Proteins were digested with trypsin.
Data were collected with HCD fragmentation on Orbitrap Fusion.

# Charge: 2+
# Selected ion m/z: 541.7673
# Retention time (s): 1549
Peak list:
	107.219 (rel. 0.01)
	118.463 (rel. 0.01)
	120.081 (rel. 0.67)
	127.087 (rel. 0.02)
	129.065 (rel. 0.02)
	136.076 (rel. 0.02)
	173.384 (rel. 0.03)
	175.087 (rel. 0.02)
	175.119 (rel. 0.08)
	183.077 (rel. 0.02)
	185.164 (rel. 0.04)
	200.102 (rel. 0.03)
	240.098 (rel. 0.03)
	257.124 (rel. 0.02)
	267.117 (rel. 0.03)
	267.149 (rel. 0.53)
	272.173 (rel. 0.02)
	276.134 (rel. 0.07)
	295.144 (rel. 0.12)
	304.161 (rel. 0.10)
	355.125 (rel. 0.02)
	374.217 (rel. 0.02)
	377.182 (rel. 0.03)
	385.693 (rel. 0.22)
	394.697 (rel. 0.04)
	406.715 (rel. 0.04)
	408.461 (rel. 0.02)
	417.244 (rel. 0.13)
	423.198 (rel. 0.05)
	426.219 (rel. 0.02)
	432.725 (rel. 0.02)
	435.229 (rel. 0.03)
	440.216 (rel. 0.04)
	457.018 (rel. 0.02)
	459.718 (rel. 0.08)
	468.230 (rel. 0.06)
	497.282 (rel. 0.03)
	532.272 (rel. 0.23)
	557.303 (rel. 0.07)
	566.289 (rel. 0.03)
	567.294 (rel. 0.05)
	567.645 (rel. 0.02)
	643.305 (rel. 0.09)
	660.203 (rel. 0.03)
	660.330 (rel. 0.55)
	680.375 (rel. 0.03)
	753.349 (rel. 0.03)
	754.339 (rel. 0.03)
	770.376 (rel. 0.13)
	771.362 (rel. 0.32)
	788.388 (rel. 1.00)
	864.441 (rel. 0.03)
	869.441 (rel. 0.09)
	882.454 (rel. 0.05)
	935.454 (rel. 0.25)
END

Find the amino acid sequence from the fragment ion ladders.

The precursor at m/z 541.7673 with charge 2+ has a neutral mass of 1081.520 Da.

Series: y; read from: C-terminus; start: water plus a proton (19.018):
y1 175.119: +156.101 = R
y2 304.161: +129.042 = E
y3 417.244: +113.083 = L/I
y4 532.272: +115.028 = D
y5 660.330: +128.058 = Q
y6 788.388: +128.058 = Q
y7 935.454: +147.066 = F
From the last y ion up to MH+: 147.07 = F

b ions: N-terminus first, starting mass one proton (1.007):
b2 295.144: +294.137 = maybe F + F
b3 423.198: +128.054 = Q

The peptide in the match is FFQQDIER, at 1081.519 Da by calculation. The steps do not tell L from I, so the letters chosen there are not shown by the ladders.

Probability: 99%
Fragment ions: {"120.081": "immonium F", "175.119": "y1", "257.124": "internal-QQ", "267.149": "a2", "276.134": "internal-FQ", "295.144": "b2", "304.161": "y2", "385.693": "y6-H2O++", "394.697": "y6++", "417.244": "y3", "423.198": "b3", "459.718": "y7-NH3++", "468.230": "y7++", "532.272": "y4", "643.305": "y5-NH3", "660.330": "y5", "770.376": "y6-H2O", "771.362": "y6-NH3", "788.388": "y6", "935.454": "y7"}